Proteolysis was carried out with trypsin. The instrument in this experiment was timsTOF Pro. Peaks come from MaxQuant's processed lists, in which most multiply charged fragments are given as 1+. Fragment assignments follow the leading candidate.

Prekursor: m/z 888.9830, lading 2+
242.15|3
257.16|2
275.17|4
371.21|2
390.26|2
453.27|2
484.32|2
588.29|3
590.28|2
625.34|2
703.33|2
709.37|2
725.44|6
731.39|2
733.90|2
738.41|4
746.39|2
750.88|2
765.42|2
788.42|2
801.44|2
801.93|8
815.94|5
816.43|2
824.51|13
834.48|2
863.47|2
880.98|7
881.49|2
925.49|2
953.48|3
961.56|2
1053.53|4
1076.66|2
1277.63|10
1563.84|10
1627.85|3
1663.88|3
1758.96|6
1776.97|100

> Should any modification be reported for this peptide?
No, nothing to report.

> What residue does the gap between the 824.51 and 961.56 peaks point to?
The two peaks differ by 137.05; this matches histidine (H), residue mass 137.06.

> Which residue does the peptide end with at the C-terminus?
Lysine, written K.

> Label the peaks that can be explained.
275.17 (y2 +QK), 725.44 (y6), 824.51 (y7 +V), 961.56 (y8 +H), 731.39 (y13^2), 1663.88 (y15 +TT), 703.33 (b7), 816.43 (b8 +L), 953.48 (b9 +H), 815.94 (b15^2), 257.16 (y2-H2O), 484.32 (y4-NH3), 788.42 (a8), 1776.97 (precursor)

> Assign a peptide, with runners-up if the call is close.
ITTGSENLHVSHILQK (very strong, 99%)

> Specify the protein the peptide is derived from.
Glia-derived nexin (SERPINE2, P07093), residues 327 to 342.

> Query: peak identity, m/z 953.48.
The ion at m/z 953.48 is b9, corresponding to the first 9 residues (ITTGSENLH), charge 1+.

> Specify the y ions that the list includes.
y2, y6, y7, y8, y13 and y15.